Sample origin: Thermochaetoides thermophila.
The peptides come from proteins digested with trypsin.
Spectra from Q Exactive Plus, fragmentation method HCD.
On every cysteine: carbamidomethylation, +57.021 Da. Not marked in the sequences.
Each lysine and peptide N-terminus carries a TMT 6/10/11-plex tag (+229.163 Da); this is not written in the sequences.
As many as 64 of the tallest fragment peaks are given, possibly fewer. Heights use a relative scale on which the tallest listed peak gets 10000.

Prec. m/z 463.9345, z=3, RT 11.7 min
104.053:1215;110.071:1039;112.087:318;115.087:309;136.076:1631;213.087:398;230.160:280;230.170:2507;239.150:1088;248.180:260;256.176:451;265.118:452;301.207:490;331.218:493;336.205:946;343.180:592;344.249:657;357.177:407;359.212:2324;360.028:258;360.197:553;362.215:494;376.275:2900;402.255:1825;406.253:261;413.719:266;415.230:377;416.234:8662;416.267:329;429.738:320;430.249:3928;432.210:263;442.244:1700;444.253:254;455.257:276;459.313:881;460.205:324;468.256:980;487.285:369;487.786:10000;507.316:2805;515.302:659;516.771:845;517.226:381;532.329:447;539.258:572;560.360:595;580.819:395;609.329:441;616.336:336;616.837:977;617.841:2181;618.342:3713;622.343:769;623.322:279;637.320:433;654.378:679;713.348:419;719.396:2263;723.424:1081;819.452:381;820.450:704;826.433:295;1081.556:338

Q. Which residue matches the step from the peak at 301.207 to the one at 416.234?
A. With a residue mass of 115.027, aspartate (D) matches the gap of 115.027.

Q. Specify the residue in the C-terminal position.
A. Lysine, K.

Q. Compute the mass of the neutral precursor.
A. 1388.782 Da = 3 × (m/z − 1.00728).

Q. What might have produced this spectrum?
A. ADVRPDMK
Confidence: secure
Other candidates: -

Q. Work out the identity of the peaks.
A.
y(6)++: 487.79
b(2): 416.23
y(1): 376.28
y(2): 507.32
tag ion: 230.17
y(4): 719.40
b(6)++: 442.24
immonium M: 104.05
int DVRP: 468.26
b(4)++: 336.21
y(3): 622.34
b(4)-NH3: 654.38
b(3): 515.30
y(4)++: 360.20
b(1): 301.21
int VR: 256.18
int PD: 213.09
y(5)-NH3++: 429.74
immonium R-NH3: 112.09

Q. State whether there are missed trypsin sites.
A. No missed cleavages.

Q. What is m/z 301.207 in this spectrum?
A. m/z 301.207 is assigned as b(1), that is, the first residue (A), charge 1+.

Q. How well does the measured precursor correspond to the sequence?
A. The theoretical value, m/z 463.9357, yields a relative error of -2.5 ppm.